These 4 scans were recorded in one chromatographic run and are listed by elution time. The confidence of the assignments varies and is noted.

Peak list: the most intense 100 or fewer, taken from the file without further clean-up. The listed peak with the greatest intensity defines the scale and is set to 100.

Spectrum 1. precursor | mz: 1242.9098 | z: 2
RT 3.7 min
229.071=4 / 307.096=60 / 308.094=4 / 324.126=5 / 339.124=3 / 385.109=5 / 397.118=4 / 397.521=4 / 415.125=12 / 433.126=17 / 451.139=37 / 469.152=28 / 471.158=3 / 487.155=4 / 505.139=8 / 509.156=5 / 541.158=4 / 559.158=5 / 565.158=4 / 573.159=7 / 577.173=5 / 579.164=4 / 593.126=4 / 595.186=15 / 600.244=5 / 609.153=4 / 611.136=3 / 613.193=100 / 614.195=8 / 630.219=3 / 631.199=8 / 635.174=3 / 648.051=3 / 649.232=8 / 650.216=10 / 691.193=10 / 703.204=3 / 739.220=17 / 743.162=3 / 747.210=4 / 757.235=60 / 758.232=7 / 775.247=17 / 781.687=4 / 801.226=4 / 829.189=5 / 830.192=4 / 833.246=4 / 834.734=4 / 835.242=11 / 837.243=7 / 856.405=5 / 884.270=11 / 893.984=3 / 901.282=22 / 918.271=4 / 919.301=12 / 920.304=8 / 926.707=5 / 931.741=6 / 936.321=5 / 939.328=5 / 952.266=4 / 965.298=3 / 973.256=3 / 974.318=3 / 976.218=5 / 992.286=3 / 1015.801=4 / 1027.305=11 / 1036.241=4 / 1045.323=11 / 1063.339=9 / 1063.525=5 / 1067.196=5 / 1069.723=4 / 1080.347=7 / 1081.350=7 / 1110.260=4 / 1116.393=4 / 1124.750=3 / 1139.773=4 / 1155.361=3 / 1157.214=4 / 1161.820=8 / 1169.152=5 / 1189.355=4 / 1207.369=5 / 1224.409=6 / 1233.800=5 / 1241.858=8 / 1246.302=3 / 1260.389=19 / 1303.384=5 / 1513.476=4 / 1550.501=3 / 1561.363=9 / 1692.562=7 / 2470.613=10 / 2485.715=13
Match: no reliable match

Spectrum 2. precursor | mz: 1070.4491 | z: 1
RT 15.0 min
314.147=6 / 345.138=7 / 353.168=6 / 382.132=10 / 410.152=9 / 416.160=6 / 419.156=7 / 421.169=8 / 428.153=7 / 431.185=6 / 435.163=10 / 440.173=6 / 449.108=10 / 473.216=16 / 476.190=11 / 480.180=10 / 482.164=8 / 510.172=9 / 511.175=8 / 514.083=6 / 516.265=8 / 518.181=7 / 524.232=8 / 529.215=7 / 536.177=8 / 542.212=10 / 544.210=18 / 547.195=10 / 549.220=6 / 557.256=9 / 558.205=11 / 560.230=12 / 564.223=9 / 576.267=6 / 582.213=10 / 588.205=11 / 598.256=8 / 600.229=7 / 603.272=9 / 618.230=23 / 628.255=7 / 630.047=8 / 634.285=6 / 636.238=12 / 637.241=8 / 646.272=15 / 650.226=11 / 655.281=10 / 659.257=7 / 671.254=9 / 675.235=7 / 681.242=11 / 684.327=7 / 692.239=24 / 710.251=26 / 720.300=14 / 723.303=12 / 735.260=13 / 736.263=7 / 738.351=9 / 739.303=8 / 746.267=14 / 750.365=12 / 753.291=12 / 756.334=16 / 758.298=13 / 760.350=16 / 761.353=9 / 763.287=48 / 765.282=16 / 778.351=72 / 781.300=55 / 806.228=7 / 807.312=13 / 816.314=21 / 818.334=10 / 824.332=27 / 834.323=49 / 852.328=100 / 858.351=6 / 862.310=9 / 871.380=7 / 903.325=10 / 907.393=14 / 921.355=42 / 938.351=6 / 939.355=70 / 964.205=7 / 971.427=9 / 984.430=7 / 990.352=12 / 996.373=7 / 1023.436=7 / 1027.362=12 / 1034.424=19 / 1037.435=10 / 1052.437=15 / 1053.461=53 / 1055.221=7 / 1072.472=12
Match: YEGSGSEAASL (good)
PTMs: none
Precursor mass error: -13.6 ppm
From protein: Cadherin-1 (CDH1, P12830)
Position in protein: 835-845
Residues whose order the peaks leave open: G3-S4, G5-E7
Ions assigned: 852.328 -> b9 | 778.351 -> y9 | 939.355 -> b10 | 781.300 -> b8 | 834.323 -> b9-H2O | 763.287 -> b8-H2O | 921.355 -> b10-H2O | 824.332 -> a9 | 710.251 -> b7 | 692.239 -> b7-H2O | 760.350 -> y9-H2O | 1052.437 -> prec-H2O | 907.393 -> y10 | 753.291 -> a8 | 761.353 -> y9-H2O isotope | 345.138 -> internal GSEA | 634.285 -> y7

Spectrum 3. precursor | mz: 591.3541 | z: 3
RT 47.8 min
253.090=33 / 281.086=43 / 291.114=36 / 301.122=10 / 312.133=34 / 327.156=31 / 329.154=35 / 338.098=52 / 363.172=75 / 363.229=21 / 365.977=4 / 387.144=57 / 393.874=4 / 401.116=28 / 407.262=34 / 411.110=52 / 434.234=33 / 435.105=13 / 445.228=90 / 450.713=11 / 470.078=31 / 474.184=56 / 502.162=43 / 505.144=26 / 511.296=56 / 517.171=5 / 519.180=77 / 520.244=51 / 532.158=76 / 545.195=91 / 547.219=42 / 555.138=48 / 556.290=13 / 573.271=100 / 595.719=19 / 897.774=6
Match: unknown

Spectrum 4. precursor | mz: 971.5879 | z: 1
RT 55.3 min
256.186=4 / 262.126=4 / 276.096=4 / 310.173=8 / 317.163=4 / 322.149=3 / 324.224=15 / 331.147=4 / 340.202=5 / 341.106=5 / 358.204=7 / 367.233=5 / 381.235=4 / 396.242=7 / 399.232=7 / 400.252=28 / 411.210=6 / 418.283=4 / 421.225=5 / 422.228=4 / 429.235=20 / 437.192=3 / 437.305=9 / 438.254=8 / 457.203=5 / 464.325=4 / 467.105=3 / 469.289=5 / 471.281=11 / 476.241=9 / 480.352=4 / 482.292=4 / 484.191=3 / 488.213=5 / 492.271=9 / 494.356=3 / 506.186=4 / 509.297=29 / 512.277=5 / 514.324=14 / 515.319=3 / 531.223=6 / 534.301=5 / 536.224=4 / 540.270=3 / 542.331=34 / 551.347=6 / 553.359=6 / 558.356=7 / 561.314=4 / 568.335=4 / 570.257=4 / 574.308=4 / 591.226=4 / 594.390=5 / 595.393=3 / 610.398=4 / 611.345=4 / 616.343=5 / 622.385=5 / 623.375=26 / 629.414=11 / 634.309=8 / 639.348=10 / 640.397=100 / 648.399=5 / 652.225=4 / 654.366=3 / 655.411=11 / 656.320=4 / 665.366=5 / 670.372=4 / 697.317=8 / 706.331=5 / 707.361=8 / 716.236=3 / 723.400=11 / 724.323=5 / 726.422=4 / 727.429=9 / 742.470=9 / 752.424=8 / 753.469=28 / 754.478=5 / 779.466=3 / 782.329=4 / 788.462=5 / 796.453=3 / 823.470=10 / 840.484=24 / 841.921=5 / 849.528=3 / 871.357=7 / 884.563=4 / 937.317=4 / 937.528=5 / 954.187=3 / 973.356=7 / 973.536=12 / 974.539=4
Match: FALPILNAL (good)
PTMs: none
Precursor mass error: -4.7 ppm
From protein: Probable ATP-dependent RNA helicase DDX47 (DDX47, Q9H0S4)
Position in protein: 78-86
Residues whose order the peaks leave open: F1-A2, N7-A8
Ions assigned: 640.397 -> y6 | 542.331 -> b5 | 509.297 -> internal PILNA | 753.469 -> y7 | 623.375 -> y6-NH3 | 840.484 -> b8 | 429.235 -> b4 | 324.224 -> internal LPI | 514.324 -> a5 | 655.411 -> b6 | 823.470 -> b8-NH3 | 437.305 -> internal LPIL | 752.424 -> b7-NH3 | 754.478 -> y7 isotope | 515.319 -> a5 isotope

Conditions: Source organism: Homo sapiens. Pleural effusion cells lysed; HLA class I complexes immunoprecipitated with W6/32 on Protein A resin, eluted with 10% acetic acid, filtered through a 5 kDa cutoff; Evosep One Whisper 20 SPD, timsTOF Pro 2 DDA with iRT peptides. Conditions of this sample: material: pleural effusion cells; clinical group: epithelioid malignant pleural mesothelioma; extract: HLA class I peptides (W6/32 immunoprecipitation). These peptides were analyzed without prior protease digestion. MS/MS acquired on Bruker Daltonics timsTOF series.